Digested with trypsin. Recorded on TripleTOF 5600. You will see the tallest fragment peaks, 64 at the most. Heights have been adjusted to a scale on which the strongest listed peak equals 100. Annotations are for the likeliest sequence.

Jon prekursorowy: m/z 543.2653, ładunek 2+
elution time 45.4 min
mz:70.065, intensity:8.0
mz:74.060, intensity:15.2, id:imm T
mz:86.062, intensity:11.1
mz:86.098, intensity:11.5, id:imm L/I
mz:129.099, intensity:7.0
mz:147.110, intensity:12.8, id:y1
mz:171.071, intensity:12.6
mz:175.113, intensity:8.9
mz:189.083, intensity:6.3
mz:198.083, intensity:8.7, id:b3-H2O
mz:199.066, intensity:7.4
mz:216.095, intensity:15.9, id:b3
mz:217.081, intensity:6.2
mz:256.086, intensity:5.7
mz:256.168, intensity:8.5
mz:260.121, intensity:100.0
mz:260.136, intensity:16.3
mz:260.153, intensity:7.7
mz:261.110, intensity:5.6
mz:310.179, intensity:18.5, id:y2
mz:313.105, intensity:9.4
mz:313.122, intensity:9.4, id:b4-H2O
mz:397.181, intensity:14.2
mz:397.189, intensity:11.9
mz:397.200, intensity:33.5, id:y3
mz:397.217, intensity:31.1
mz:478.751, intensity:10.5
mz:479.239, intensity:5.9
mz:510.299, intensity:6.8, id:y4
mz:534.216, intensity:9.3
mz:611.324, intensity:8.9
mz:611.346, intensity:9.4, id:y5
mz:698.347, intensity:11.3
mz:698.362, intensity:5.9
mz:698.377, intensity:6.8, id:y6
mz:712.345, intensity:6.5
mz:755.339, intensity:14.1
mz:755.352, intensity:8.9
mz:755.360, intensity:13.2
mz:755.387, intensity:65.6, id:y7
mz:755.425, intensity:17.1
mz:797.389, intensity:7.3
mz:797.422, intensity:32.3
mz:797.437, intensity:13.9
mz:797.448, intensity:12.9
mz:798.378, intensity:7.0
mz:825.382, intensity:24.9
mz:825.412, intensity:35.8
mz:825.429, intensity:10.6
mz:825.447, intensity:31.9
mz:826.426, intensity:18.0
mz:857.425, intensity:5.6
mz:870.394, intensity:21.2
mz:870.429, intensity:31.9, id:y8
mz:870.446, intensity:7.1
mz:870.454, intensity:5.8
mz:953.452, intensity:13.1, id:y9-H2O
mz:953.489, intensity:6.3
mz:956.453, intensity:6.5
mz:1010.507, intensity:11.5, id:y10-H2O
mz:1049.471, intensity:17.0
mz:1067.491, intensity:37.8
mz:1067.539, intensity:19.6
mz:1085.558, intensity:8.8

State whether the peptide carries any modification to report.
No.

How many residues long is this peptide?
Length: 11 residues.

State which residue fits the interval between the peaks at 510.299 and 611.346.
They sit 101.047 apart, and that matches threonine (T) (residue mass 101.048).

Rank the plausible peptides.
GGTDGSTISYK
Confidence in the match: almost certain

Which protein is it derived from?
Peptidase T (pepT, A5VJI8, Limosilactobacillus reuteri), residues 361 to 371.

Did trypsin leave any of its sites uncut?
There are none.

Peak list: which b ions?
b3.